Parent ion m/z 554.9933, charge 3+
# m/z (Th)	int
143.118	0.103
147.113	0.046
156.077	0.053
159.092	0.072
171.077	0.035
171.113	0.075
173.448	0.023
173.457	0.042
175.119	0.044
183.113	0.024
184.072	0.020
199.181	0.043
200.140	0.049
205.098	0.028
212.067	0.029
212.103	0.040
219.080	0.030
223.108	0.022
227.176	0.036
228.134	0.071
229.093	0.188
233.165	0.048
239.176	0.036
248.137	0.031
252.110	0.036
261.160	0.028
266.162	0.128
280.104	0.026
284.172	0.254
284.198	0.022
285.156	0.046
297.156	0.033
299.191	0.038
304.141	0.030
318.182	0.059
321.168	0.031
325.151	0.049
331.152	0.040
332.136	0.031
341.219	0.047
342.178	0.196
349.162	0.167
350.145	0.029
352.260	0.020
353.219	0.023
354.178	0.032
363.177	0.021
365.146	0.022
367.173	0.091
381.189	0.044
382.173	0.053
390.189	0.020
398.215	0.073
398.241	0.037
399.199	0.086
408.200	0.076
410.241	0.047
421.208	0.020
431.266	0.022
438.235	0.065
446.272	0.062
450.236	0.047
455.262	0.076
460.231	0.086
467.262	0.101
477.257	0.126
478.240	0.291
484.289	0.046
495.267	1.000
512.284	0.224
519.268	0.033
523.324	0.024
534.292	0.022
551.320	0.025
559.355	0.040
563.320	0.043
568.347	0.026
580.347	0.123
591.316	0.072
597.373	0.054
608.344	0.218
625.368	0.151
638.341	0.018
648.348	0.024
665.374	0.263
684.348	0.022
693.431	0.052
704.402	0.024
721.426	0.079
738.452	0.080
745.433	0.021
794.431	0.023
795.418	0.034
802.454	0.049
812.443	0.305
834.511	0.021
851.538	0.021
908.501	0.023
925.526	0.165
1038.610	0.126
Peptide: LGINNILLFGIPNHK
Estimated confidence: almost certain
Modified residues: none
Molecular formula: C78H127N21O19
Calculated monoisotopic mass: 1661.9617 Da
Precursor mass error: -2.2 ppm
Backbone bonds with an ion: 12 of 14
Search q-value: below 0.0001
From protein: Delta-aminolevulinic acid dehydratase (hemB, D5RD86)
Residues: 68-82
Species: Fusobacterium nucleatum
Ions assigned:
143.118	a2
147.113	y1
171.113	b2
199.181	internal IL-CO
200.140	internal IN-CO
205.098	internal FG
212.103	internal PN
227.176	internal IL
228.134	internal IN
229.093	internal NN
233.165	internal LF-CO
248.137	y4++
252.110	internal NH
261.160	internal LF
266.162	y2-H2O
284.172	y2
284.198	b3
285.156	internal GIN
318.182	internal LFG
341.219	internal NIL
342.178	internal INN
349.162	internal PNH
381.189	y3-NH3
398.215	y3
398.241	b4
399.199	internal GINN
431.266	internal LLFG
455.262	internal INNI
477.257	y4-H2O
478.240	y4-NH3
484.289	a5
495.267	y4
512.284	b5
597.373	a6
625.368	b6
648.348	y6-NH3
665.374	y6
721.426	b7-NH3
738.452	b7
795.418	y7-NH3
812.443	y7
834.511	b8-NH3
851.538	b8
908.501	y8-NH3
925.526	y8
1038.610	y9
Apparently also in the isolation window: EGAWTAQLGWIATVR (3+), giving y1 175.119, y4 446.272, y5 559.355, y6 745.433, y7 802.454

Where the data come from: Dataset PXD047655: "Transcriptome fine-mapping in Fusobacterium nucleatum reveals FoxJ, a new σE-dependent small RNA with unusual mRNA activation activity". Source organism: Fusobacterium nucleatum subsp. nucleatum ATCC 23726. Recorded for this sample: strain: ATCC 23726; material: cells; genome: NZ_CP028109.1. enzyme=trypsin. Instrument: Orbitrap Fusion; fragmentation: HCD.